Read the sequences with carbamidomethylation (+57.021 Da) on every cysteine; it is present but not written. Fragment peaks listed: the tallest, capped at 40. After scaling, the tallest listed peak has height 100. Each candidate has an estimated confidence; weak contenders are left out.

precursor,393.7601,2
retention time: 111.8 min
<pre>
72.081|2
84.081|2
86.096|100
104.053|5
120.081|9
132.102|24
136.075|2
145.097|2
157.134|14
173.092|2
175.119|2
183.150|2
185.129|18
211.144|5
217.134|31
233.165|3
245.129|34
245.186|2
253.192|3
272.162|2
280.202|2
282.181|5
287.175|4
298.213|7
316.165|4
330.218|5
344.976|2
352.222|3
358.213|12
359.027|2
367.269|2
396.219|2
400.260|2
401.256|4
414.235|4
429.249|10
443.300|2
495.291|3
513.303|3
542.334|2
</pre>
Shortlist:
- AIIPFIL | 0.45
- ALLPFLL | 0.45
Fragment annotation for the leading candidate: {"imm L/I": 86.10, "imm F": 120.08, "y1": 132.10, "a2": 157.13, "IP-CO internal": 183.15, "b2": 185.13, "IP internal": 211.14, "PF-CO internal": 217.13, "PF internal": 245.13, "y2": 245.19, "b3-H2O": 280.20, "b3": 298.21, "IPF internal": 358.21, "b5": 542.33}

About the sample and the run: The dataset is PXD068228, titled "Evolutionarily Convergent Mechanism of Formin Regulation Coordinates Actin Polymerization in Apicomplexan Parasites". Sample origin: Toxoplasma gondii ME49. The sample: strain: ME49; extract: in-gel tryptic digest. Protein digestion was performed with trypsin. Spectra were acquired on Orbitrap Eclipse.